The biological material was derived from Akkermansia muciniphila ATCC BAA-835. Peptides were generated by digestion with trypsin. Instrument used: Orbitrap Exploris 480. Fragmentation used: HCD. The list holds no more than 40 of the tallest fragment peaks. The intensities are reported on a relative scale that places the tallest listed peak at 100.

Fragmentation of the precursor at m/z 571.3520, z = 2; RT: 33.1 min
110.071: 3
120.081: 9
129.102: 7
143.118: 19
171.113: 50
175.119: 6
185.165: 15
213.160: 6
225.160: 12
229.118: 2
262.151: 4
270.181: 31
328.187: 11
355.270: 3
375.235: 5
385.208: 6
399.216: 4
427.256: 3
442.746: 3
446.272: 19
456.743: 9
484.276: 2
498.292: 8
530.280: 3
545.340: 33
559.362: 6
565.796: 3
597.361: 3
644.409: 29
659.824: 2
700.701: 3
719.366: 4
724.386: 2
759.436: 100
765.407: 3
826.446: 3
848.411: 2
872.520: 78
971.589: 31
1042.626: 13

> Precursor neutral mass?
1140.689 Da [(m/z − 1.00728) × 2].

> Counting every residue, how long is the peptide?
The peptide has 11 residues.

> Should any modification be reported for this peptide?
Negative.

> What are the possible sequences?
VAVIDVVALSR (confidence 0.99)

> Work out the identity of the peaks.
ion	m/z
y(1)	175.119
y(2)	262.151
y(3)	375.235
y(4)	446.272
y(5)	545.340
y(6)	644.409
y(7)	759.436
y(8)	872.520
y(9)	971.589
y(10)	1042.626
b(2)	171.113
b(3)	270.181
b(5)	498.292
b(6)	597.361
a(2)	143.118
internal VI-CO	185.165
internal VI	213.160
internal ID	229.118
internal VID	328.187
internal DVVA	385.208
internal VIDV	427.256

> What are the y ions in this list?
y1, y2, y3, y4, y5, y6, y7, y8, y9 and y10.